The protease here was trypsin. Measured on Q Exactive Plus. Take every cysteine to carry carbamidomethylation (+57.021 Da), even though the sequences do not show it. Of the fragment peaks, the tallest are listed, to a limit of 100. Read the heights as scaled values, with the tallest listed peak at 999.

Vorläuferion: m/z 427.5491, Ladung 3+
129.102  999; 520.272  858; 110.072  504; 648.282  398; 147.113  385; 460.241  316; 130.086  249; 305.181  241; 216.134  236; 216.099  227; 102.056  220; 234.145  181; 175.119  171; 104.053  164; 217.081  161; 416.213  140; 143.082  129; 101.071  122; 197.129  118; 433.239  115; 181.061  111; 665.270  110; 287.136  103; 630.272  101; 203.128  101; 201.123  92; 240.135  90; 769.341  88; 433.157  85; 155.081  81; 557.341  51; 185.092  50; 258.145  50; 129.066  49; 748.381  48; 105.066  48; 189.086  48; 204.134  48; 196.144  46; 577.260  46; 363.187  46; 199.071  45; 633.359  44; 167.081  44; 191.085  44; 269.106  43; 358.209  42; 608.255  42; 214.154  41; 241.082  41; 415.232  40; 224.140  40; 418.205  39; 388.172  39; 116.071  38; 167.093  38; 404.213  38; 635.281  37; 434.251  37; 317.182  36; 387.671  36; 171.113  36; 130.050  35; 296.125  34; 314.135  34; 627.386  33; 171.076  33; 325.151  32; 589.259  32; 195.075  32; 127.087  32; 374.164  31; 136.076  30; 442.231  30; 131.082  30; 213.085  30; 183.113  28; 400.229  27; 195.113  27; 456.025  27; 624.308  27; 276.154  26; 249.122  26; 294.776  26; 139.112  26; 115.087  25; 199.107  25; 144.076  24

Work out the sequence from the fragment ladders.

Precursor at m/z 427.5491 and 3+, hence neutral mass 1279.625 Da.

Reading from the C-terminal end, the y series starts at water plus a proton (19.018):
y1 147.113: +128.095 = K
y2 234.145: +87.032 = S
y3 305.181: +71.036 = A
y4 433.239: +128.058 = Q
y5 520.272: +87.033 = S
y6 633.359: +113.087 = L/I
y7 748.381: +115.022 = D
MH+ exceeds the last y ion by 532.25, corresponding to an open gap

For the b series, read from the N-terminus and start from a proton (1.007):
b2 216.134: +215.127 = possibly K + S
b3 317.182: +101.048 = T
b4 404.213: +87.031 = S
b6 648.282: +244.069 = possibly D + E, or M(+15.99) + P

The complement of y 748.381 lies 129.05 from b 404.213: E

That gives <gap 215.127>TSEDLSQASK; these steps do not settle the rest. I and L are not distinguished.

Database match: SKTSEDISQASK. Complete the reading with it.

215.127: SK, 215.127 by calculation
Whole peptide: calculated 1279.626 Da, measured 1279.625.

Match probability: 0.99
Assignments: 147.11: y1 | 234.15: y2 | 305.18: y3 | 433.24: y4 | 520.27: y5 | 633.36: y6 | 748.38: y7 | 216.13: b2 | 317.18: b3 | 404.21: b4 | 648.28: b6 | 129.10: y1-H2O | 130.09: y1-NH3 | 415.23: y4-H2O | 416.21: y4-NH3 | 199.11: b2-NH3 | 630.27: b6-H2O | 287.14: internal-SQA | 374.16: internal-SQAS | 433.16: internal-TSED | 101.07: imm Q | 102.06: imm E